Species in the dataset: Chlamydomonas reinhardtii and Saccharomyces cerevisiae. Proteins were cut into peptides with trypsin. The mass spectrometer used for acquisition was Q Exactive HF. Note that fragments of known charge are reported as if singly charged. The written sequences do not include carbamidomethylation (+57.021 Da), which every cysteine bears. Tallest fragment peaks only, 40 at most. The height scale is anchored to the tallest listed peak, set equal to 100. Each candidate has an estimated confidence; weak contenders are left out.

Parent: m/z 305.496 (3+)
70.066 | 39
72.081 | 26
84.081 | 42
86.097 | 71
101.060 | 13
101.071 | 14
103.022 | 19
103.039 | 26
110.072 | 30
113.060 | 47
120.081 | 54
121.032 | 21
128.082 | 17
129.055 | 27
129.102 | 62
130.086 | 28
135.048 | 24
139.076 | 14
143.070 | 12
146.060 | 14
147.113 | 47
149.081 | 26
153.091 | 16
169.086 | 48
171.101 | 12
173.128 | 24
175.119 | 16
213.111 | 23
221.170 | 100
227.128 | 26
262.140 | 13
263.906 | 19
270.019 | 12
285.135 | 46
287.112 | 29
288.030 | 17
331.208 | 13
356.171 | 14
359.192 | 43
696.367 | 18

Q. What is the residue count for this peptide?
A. The peptide has 8 residues.

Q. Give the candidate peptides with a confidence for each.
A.
- AFHVTPDK, probability 99%

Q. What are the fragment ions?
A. 147.11 (y1), 262.14 (y2), 359.19 (y3), 696.37 (y6), 356.17 (b3), 129.10 (y1-H2O), 130.09 (y1-NH3), 70.07 (P immonium), 72.08 (V immonium), 84.08 (K-NH3 immonium), 110.07 (H immonium), 120.08 (F immonium)

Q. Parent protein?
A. Serine hydroxymethyltransferase, cytosolic (SHM2, P37291, Saccharomyces cerevisiae), residues 94 to 101.

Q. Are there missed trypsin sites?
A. None.

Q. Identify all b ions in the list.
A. b3.

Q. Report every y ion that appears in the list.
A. y1, y2, y3 and y6.